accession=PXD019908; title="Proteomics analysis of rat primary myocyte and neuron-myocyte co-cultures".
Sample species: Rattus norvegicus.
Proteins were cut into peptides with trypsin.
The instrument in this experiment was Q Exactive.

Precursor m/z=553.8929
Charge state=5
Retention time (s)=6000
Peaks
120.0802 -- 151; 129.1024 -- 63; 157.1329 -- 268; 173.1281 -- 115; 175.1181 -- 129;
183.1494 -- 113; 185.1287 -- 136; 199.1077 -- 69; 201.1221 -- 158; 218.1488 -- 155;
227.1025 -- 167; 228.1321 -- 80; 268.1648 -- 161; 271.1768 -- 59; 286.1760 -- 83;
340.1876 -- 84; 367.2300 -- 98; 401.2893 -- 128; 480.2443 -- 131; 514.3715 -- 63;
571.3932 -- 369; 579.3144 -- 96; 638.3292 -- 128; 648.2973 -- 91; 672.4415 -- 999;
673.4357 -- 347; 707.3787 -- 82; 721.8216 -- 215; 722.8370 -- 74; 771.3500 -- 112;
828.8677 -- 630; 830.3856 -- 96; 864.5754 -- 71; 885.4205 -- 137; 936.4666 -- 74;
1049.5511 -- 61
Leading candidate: GMRPNKEEHESFVDINPLTGIILR
Estimated confidence: 0.90
Other candidates: none close
Formula: C121H197N35O37S
Monoisotopic mass: 2764.4330 Da
Precursor error: -1.8 ppm
Cleavages seen: 10 of 23
From protein: Lysosome membrane protein 2 (Scarb2, P27615)
Protein positions: 355-378
Species: Rattus norvegicus
Neutral mass: 2764.428 Da
Residues the ladder does not order: G1-S11, N16-L18
Ions assigned:
immonium F 120.0802
y1 175.1181
y2-NH3 271.1768
y3 401.2893
y4 514.3715
y5 571.3932
b11²⁺ 648.2973
y6 672.4415
b12²⁺ 721.8216
b13²⁺ 771.3500
b14²⁺ 828.8677
y8-H2O 864.5754
b15²⁺ 885.4205